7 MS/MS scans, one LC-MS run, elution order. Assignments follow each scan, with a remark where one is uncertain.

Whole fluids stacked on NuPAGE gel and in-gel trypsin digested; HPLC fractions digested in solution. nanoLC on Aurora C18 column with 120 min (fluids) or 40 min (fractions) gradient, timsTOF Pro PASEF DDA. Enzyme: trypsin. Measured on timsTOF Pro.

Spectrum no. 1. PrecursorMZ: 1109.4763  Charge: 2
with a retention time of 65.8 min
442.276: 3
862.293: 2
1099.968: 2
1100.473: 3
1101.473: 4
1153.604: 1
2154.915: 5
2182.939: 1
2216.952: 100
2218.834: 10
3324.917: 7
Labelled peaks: precursor-H2O++ 1100.473
Suggested sequence: DC(cam)LDGNGETYTGDMSVTLGGR
Assignment confidence: 60%
Also possible: something unlisted, probability 40%

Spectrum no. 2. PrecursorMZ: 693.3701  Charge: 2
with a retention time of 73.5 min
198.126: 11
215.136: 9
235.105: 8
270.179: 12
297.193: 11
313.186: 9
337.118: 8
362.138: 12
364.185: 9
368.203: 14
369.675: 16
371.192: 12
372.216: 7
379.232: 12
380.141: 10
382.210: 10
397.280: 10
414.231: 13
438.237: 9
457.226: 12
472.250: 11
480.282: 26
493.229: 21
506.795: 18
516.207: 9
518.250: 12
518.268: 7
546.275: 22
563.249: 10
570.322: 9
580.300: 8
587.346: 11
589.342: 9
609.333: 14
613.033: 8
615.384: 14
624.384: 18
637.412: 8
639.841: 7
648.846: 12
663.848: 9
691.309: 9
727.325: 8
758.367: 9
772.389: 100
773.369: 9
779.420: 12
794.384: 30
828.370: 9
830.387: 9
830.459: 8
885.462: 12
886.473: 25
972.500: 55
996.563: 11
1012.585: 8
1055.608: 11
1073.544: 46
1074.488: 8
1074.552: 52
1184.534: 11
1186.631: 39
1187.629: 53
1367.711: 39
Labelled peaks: y5 609.333, y6 772.389, y7 885.462, y8 972.500, y9 1073.544, b3 313.186, b4 414.231, int(SLY) 364.185, y9 M+1 1074.552
Suggested sequence: SPKTSLYIEGYK
Assignment confidence: 90%

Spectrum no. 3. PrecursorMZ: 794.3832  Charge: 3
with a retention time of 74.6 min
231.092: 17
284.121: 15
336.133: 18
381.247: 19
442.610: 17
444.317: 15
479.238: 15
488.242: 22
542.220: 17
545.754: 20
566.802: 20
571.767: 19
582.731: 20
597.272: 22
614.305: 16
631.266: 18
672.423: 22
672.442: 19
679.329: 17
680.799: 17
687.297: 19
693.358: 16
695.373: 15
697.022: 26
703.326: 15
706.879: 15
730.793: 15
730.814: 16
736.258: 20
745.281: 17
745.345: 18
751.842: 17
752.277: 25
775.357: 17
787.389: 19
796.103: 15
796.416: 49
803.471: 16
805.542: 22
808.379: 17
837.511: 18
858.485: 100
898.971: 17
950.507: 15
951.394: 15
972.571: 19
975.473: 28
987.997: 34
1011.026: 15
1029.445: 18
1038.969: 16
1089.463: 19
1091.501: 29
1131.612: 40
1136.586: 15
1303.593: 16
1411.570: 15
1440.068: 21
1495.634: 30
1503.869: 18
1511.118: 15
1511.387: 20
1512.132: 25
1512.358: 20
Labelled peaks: y4 444.317, y6 672.423, y8 858.485, y10 1131.612, b7 775.357, b9 975.473
Suggested sequence: APLQDYSTVDC(cam)C(cam)IGEEVVVVK
Assignment confidence: 90%

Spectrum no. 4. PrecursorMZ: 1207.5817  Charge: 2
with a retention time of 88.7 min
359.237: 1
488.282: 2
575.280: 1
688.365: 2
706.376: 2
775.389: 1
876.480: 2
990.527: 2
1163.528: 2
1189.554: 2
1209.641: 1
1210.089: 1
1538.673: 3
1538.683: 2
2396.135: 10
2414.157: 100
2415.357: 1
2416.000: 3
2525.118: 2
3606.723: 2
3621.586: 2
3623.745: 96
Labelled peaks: y3 359.237, y4 488.282, y6 688.365, y7 775.389, y10 1163.528, y13 1538.683, b7 706.376, b9 876.480, b10 990.527, b6-H2O 575.280, precursor 2414.157
Suggested sequence: AGLTYSLGINNFSDWSEAELAR
Assignment confidence: 90%

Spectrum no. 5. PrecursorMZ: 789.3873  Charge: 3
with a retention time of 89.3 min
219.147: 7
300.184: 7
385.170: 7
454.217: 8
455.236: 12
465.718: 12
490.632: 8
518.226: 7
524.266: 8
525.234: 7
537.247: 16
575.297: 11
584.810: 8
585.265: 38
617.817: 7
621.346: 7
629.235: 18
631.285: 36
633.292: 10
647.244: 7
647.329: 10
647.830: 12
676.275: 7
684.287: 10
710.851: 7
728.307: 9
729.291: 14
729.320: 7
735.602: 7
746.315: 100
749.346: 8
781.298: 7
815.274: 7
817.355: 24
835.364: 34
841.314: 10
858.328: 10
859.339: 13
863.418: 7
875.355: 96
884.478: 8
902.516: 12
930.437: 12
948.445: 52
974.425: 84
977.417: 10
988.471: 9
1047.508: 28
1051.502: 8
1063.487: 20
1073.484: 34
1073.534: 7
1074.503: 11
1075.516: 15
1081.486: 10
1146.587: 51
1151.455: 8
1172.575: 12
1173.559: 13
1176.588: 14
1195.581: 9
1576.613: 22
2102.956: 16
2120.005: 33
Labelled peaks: y5 631.285, y6 746.315, y7 875.355, y8 974.425, y9 1073.484, y9++ 537.247, y10 1172.575, b9 1081.486, y6-H2O 728.307, y6-NH3 729.291, y7-NH3 858.328, b8-NH3 977.417, b9-H2O 1063.487, b10-H2O 1176.588
Suggested sequence: LVPFDQMYSLVVVEDNNNNR
Assignment confidence: 90%

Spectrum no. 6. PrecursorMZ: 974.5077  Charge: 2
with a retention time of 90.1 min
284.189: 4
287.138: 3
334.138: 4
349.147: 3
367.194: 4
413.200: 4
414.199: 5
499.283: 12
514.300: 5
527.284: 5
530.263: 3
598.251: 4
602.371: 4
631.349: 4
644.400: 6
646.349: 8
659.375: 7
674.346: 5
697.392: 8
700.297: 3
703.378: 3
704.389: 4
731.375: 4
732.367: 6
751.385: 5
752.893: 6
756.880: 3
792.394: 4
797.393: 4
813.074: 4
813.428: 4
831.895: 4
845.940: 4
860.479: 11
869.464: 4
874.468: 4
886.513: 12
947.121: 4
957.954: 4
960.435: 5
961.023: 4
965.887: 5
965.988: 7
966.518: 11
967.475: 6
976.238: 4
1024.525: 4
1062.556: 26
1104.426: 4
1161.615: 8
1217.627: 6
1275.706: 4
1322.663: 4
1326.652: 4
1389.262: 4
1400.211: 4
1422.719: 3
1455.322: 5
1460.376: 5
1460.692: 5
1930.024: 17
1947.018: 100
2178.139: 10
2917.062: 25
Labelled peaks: y3 367.194, y4 530.263, y6 792.394, y12 1322.663, b4 414.199, b5 527.284, b7 697.392, precursor-NH3++ 965.988
Suggested sequence: ADLNLVASATSLVYYGYK
Assignment confidence: 90%

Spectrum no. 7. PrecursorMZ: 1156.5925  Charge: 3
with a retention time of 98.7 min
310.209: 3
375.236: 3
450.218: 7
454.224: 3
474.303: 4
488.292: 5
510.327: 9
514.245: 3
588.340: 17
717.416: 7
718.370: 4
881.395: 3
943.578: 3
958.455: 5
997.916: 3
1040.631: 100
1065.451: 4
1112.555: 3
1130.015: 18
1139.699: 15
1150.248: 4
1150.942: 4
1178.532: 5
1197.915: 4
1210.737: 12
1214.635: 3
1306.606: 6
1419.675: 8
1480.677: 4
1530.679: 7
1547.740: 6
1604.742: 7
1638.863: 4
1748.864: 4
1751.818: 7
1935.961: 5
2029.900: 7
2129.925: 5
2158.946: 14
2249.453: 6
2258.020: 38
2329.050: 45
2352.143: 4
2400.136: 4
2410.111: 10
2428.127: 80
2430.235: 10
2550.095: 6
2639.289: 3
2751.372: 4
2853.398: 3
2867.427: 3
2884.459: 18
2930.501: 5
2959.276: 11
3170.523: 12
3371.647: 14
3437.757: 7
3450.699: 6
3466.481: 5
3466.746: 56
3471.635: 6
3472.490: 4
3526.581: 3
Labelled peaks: y6 717.416, y8 943.578, y9 1040.631, y10 1139.699, y11 1210.737, b9 1065.451, b10 1178.532, b11 1306.606, b12 1419.675, b13 1547.740, b14 1604.742, b15 1751.818, b17 2029.900, b18 2158.946, b19 2258.020, b20 2329.050, b21 2428.127, b24 2751.372, b21-H2O 2410.111, a21 2400.136
Suggested sequence: RIYEDSDADLQLQGFYDEVAVPLLTDIQLK
Assignment confidence: 90%